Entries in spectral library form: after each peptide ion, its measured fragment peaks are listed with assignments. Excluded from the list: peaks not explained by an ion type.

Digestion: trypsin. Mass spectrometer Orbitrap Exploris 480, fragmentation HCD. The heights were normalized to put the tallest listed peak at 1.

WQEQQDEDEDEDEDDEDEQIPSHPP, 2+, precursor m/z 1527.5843
110.072/0.049 "imm(H)"
159.092/0.078 "imm(W)"
213.123/0.307 "y2"
298.119/0.053 "b2-17"
304.141/0.057 "int. PSH-18"
315.145/0.092 "b2"
322.151/0.146 "int. PSH"
350.186/0.063 "y3"
368.157/0.022 "int. QEQ-18"
386.167/0.030 "int. QEQ"
427.163/0.025 "b3-17"
435.237/0.027 "int. IPSH"
437.217/0.030 "y4"
444.187/0.064 "b3"
516.258/0.019 "y5-18"
534.268/1.000 "y5"
555.221/0.021 "b4-17"
572.247/0.061 "b4"
647.352/0.149 "y6"
683.275/0.029 "b5-17"
700.308/0.071 "b5"
775.409/0.081 "y7"
798.310/0.021 "b6-17"
815.332/0.064 "b6"
904.450/0.086 "y8"
927.362/0.021 "b7-17"
944.375/0.041 "b7"
1019.482/0.079 "y9"
1042.380/0.022 "b8-17"
1059.406/0.062 "b8"
1148.525/0.059 "y10"
1188.437/0.031 "b9"
1263.549/0.083 "y11"
1303.476/0.042 "b10"
1305.993/0.024 "y22^2"
1378.576/0.069 "y12"
1412.531/0.021 "b23-18^2"
1421.535/0.033 "b23^2"
1507.620/0.062 "y13"
1518.581/0.060 "parent-18^2"
1547.547/0.032 "b12"
1622.653/0.068 "y14"
1751.692/0.039 "y15"
1791.622/0.021 "b14"
1866.707/0.056 "y16"
1995.750/0.031 "y17"
2110.797/0.034 "y18"
2239.843/0.023 "y19"
2520.894/0.024 "b20"
Conf.: very strong